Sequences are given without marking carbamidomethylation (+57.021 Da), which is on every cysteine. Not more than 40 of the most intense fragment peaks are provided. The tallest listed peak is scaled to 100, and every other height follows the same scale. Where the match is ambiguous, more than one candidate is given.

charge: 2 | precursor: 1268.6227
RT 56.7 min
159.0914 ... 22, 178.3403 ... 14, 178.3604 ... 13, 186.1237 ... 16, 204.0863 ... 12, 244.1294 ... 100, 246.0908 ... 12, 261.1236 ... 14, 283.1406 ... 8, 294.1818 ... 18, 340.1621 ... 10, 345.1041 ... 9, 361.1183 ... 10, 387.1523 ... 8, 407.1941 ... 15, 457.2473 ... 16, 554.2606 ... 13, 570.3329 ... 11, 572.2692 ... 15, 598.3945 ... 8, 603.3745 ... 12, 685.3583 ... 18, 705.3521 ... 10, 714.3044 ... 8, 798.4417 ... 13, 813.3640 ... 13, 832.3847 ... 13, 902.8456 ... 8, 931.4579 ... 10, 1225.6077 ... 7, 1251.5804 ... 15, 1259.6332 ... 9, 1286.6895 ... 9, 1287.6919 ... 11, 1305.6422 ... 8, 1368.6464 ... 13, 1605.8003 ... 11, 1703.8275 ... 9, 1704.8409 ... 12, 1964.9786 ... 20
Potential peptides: {"VDGDGKPYVTDNSNYIIDLYFK": "highly likely"}
Mods: none
Chemical formula: C116H170N26O38
Calculated mass: 2535.2169 Da
Error: +5.5 ppm
Bond coverage: 10 of 21
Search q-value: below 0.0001
Order not shown by the fragments: V1-D4, G5-K6, P7-Y8, T10-Y15, F21-K22
What each peak is:
159.0914 ... 22 ?, 178.3403 ... 14 ?, 178.3604 ... 13 ?, 186.1237 ... 16 internal GK, 204.0863 ... 12 ?, 244.1294 ... 100 a3, 246.0908 ... 12 ?, 261.1236 ... 14 internal PY, 283.1406 ... 8 ?, 294.1818 ... 18 y2, 340.1621 ... 10 ?, 345.1041 ... 9 internal DGDG, 361.1183 ... 10 ?, 387.1523 ... 8 b4, 407.1941 ... 15 ?, 457.2473 ... 16 y3, 554.2606 ... 13 b6-H2O, 570.3329 ... 11 y4, 572.2692 ... 15 b6, 598.3945 ... 8 ?, 603.3745 ... 12 ?, 685.3583 ... 18 y5, 705.3521 ... 10 ?, 714.3044 ... 8 ?, 798.4417 ... 13 y6, 813.3640 ... 13 b15++, 832.3847 ... 13 b8, 902.8456 ... 8 ?, 931.4579 ... 10 b9, 1225.6077 ... 7 ?, 1251.5804 ... 15 ?, 1259.6332 ... 9 precursor-H2O++, 1286.6895 ... 9 ?, 1287.6919 ... 11 ?, 1305.6422 ... 8 ?, 1368.6464 ... 13 ?, 1605.8003 ... 11 y13, 1703.8275 ... 9 ?, 1704.8409 ... 12 y14, 1964.9786 ... 20 y16

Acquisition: The sample was prepared from Arabidopsis thaliana. Cleavage enzyme: trypsin. Precursors were fragmented using HCD; instrument: Orbitrap Fusion Lumos.